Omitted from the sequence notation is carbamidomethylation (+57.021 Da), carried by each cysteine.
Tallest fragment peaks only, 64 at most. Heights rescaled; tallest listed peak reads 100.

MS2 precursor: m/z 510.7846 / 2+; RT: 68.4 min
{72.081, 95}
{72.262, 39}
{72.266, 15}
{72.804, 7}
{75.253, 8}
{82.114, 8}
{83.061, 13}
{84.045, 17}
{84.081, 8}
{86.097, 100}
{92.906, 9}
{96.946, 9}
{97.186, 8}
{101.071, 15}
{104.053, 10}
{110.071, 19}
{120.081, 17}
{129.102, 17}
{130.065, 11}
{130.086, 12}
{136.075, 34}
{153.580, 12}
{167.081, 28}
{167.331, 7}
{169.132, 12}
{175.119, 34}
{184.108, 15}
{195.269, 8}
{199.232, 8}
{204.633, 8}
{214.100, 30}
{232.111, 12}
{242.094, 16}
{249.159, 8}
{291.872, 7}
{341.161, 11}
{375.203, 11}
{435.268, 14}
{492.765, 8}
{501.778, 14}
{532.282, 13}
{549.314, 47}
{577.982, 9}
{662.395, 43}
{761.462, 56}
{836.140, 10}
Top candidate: QMVLNFLR (confidence 0.99)
Mods: none
Theoretical neutral mass: 1019.5586 Da
Bond coverage: 5 of 7
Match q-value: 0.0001
Protein match: Nicotinate-nucleotide--dimethylbenzimidazole phosphoribosyltransferase (cobT, A0A0K2GCC8)
Protein's organism: Nitrospira moscoviensis
Measured neutral mass: 1019.555 Da
Order not shown by the fragments: Q1-M2, F6-L7
Fragment matches: 72.081 (V immonium); 84.045 (Q-NH3 immonium); 86.097 (L/I immonium); 101.071 (a(1)); 104.053 (M immonium); 120.081 (F immonium); 175.119 (y(1)); 232.111 (a(2)); 242.094 (b(2)-H2O); 341.161 (b(3)-H2O); 375.203 (internal-LNF); 435.268 (y(3)); 501.778 (p-H2O^2); 532.282 (y(4)-NH3); 549.314 (y(4)); 662.395 (y(5)); 761.462 (y(6))

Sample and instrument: Organism(s): Nitrospira moscoviensis. The sample: run type: fraction series; strain: M-1; genome: NZ_CP011801.1; material: cells; medium: NOB mineral salts medium with nitrite; setting: membrane bioreactor, steady state; extract: soluble protein fraction, high pH reversed-phase fractionated; fraction: high pH fraction 7. Proteolysis: trypsin. Analysis was carried out on Q Exactive.